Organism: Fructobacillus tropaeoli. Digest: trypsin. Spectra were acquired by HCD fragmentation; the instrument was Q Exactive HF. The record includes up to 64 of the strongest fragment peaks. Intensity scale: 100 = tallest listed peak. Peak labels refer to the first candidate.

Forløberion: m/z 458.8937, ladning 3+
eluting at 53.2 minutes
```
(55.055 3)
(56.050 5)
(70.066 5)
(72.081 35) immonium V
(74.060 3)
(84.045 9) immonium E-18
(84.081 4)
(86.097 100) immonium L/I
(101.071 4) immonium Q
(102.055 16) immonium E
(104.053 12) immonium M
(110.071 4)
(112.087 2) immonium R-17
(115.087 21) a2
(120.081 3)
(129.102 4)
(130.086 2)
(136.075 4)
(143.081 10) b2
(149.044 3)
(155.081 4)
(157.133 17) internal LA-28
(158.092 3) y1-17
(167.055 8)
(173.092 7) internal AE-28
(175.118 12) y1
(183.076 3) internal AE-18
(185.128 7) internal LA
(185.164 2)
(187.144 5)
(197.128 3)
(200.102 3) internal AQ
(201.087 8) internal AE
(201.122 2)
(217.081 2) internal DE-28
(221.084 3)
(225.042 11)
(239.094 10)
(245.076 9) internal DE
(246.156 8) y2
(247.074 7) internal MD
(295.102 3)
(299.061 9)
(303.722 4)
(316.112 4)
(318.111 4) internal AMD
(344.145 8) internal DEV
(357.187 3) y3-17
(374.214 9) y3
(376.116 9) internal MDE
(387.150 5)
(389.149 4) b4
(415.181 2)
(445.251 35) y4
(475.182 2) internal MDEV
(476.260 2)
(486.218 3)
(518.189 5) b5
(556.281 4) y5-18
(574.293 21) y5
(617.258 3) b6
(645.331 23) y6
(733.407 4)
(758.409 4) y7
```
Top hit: AAMDEVLAEAQAR 0.99
Modifications: none
Formula: C56H95N17O21S
Monoisotopic mass: 1373.6609 Da
Intensity explained: 78%
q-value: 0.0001
Protein: Aspartate-semialdehyde dehydrogenase (asd, A0A3F3GXW5)
Protein's organism: Fructobacillus tropaeoli
Residues whose order the peaks leave open: M3-D4